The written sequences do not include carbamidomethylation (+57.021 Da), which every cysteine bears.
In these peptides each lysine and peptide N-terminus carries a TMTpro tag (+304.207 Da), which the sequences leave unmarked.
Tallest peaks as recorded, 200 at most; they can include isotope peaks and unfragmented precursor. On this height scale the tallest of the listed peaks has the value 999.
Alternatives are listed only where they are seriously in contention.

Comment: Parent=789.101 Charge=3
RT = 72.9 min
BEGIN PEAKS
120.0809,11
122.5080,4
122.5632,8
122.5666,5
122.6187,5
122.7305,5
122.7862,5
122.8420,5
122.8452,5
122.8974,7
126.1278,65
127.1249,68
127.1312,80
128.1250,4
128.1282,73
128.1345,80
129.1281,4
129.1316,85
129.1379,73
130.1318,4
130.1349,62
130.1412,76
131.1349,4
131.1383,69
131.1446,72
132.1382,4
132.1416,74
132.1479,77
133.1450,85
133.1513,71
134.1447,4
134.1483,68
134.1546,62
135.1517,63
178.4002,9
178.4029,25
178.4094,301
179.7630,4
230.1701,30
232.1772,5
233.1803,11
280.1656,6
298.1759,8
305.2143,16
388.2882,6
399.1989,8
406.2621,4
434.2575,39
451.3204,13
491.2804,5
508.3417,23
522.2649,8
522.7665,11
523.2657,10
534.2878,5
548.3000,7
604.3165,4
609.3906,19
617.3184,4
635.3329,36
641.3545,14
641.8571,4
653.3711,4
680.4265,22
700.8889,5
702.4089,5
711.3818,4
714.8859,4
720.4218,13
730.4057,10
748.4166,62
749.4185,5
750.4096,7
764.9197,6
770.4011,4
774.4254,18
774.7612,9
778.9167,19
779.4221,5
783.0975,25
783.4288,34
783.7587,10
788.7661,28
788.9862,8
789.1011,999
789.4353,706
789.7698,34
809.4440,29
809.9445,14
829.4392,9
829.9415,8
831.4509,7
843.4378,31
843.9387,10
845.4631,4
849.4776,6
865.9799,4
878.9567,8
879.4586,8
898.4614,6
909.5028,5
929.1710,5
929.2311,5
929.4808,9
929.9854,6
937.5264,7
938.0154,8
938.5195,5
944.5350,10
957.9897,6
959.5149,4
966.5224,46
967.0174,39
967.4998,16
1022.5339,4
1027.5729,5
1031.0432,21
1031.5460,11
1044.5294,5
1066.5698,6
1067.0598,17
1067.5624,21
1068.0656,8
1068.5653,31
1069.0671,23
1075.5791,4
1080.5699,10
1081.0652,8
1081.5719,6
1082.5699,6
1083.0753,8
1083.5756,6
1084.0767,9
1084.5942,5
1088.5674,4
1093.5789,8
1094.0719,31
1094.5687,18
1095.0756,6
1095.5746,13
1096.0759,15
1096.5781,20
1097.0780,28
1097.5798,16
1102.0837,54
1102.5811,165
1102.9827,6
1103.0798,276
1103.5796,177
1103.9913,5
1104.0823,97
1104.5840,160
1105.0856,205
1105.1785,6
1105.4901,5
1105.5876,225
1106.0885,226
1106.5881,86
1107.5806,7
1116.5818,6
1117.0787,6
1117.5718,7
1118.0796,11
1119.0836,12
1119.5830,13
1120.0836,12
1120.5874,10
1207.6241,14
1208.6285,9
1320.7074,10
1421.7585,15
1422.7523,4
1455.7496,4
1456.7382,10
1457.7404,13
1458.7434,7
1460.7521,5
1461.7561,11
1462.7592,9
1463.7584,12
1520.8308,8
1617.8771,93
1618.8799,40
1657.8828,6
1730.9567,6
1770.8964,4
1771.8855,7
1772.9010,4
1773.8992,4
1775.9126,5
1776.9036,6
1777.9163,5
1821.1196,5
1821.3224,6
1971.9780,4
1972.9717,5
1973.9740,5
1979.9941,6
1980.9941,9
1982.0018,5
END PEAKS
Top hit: EGGSIPVTLTFQEATGK and a sodium ion in place of a proton (+21.982 Da), position not fixed by the fragments
Posterior probability: 0.90
Protein match: Cytosolic non-specific dipeptidase (CNDP2, Q96KP4)
Taxon: Homo sapiens
Assignments: immonium F = 120.0809, tag reporter = 126.1278, tag reporter = 127.1249, tag reporter = 127.1312, tag reporter = 128.1250, tag reporter = 128.1282, tag reporter = 128.1345, tag reporter = 129.1281, tag reporter = 129.1316, tag reporter = 129.1379, tag reporter = 130.1318, tag reporter = 130.1349, tag reporter = 130.1412, tag reporter = 131.1349, tag reporter = 131.1383, tag reporter = 131.1446, tag reporter = 132.1382, tag reporter = 132.1416, tag reporter = 132.1479, tag reporter = 133.1450, tag reporter = 133.1513, tag reporter = 134.1447, tag reporter = 134.1483, tag reporter = 134.1546, tag reporter = 135.1517, int(SIP-H2O) = 280.1656, int(SIP) = 298.1759, whole tag = 305.2143, a1 = 406.2621, b1 = 434.2575, y1 = 451.3204, b2 = 491.2804, y2 = 508.3417, b3 = 548.3000, y8²⁺ = 604.3165, y3 = 609.3906, b4-H2O = 617.3184, b4 = 635.3329, y4 = 680.4265, y10²⁺ = 711.3818, a5 = 720.4218, b5-H2O = 730.4057, b5 = 748.4166, b5 iso1 = 749.4185, p-H2O³⁺ = 783.0975, p-H2O³⁺ iso1 = 783.4288, p-H2O³⁺ iso2 = 783.7587, p³⁺ = 789.1011, p³⁺ iso1 = 789.4353, p³⁺ iso2 = 789.7698, y12²⁺ = 809.4440, y12²⁺ iso1 = 809.9445, y5 = 831.4509, b6 = 845.4631, y13²⁺ = 865.9799, y14²⁺ = 909.5028, y15²⁺ = 938.0154, y15²⁺ iso1 = 938.5195, b7 = 944.5350, y6 = 959.5149, y16²⁺ = 966.5224, y16²⁺ iso1 = 967.0174, b8-H2O = 1027.5729, y7-H2O = 1088.5674, y8 = 1207.6241, y8 iso1 = 1208.6285, y9 = 1320.7074, y10 = 1421.7585, y10 iso1 = 1422.7523, y11 = 1520.8308, y12 = 1617.8771, y12 iso1 = 1618.8799, y13 = 1730.9567

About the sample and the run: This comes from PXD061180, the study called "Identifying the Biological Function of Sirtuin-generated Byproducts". The specimen is from Homo sapiens. HCT116 NP-40 lysates treated 30 min with 1 mM metabolite or water, heated 48-58 °C, soluble fraction pooled, SP3 trypsin/LysC digestion, TMTpro labelling, basic RP fractionation (12 fractions), nanoLC-MS/MS on Orbitrap Fusion Lumos, HCD MS2. Conditions of this sample: strain: HCT116; material: cell lysate; extract: soluble fraction after 48-58 °C heat gradient; multiplexed treatments: water control, O-acetyl-ADP-ribose, ADP-ribose, nicotinamide, NAD, AMP (1 mM each). Peptides were produced with trypsin as the protease. Spectra were acquired by HCD fragmentation; the instrument was Orbitrap Fusion Lumos.